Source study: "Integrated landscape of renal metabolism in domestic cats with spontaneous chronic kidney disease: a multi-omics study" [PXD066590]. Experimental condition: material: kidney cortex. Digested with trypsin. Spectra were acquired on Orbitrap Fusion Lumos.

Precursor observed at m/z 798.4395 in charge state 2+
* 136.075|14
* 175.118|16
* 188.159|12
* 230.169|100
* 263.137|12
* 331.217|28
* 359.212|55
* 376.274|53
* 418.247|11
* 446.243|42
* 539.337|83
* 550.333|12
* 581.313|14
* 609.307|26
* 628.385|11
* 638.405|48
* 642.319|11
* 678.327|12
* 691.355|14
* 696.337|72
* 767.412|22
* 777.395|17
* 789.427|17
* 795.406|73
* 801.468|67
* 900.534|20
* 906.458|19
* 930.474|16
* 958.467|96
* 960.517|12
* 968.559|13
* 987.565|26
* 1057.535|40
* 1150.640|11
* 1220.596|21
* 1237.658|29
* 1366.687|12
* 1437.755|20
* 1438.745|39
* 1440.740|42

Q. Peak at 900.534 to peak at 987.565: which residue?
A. The gap comes to 87.031. The residue that fits is serine (S), residue mass 87.032.

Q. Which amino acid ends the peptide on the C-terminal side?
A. K (lysine).

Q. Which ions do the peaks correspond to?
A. 136.075 immonium Y | 230.169 whole tag | 263.137 internal VY | 331.217 a1 | 359.212 b1 | 376.274 y1 | 418.247 a2 | 446.243 b2 | 539.337 y2 | 581.313 a3 | 609.307 b3 | 638.405 y3 | 678.327 b4-H2O | 696.337 b4 | 767.412 a5 | 777.395 b5-H2O | 789.427 precursor-H2O^2 | 795.406 b5 | 801.468 y4 | 900.534 y5 | 930.474 a6 | 958.467 b6 | 987.565 y6 | 1057.535 b7 | 1150.640 y7 | 1220.596 b8 | 1237.658 y8

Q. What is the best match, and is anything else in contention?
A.
1) (+229.16)-ESYSVYVYK(+229.16) (confidence 99%)